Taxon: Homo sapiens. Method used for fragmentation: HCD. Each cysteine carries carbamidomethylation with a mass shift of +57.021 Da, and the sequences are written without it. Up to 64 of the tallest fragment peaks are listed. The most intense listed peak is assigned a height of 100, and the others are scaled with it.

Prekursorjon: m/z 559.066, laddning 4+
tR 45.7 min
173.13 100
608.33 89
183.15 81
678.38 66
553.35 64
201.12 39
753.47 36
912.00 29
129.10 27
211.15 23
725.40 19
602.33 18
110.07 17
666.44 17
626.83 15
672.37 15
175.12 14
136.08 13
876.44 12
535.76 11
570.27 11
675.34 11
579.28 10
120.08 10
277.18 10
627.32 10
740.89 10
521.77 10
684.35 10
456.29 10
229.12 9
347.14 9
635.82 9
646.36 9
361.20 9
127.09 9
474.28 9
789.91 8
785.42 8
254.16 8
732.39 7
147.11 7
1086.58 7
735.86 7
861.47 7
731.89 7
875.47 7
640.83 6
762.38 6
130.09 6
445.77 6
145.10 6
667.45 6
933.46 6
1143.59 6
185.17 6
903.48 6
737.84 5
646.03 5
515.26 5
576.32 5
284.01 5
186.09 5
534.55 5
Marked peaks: 110.07: immonium H, 173.13: a2, 175.12: y1, 183.15: internal PI-CO, 186.09: internal QG, 201.12: b2, 211.15: internal PI, 254.16: internal PR, 277.18: y5++, 445.77: y8++, 456.29: y4, 474.28: y9++, 553.35: y5, 608.33: y18+++, 646.03: y19+++, 646.36: y19+++ M+1, 666.44: y6, 678.38: y20+++, 731.89: b15-H2O++, 732.39: b15-NH3++, 740.89: b15++, 753.47: y7, 785.42: y16++, 903.48: y18-NH3++, 912.00: y18++
Candidate sequences:
- TVPIPRPGPAQGDGHSLPPIAR [firm, 99%]
Modified residues: none; Chemical formula: C99H161N31O28; Theoretical neutral mass: 2232.2127 Da; Source protein: F-box only protein 42 (FBXO42, Q6P3S6); Position in protein: 598-619; Species: Homo sapiens; Residues the ladder does not order: T1-V2, P5-R6, P7-D13, P19-A21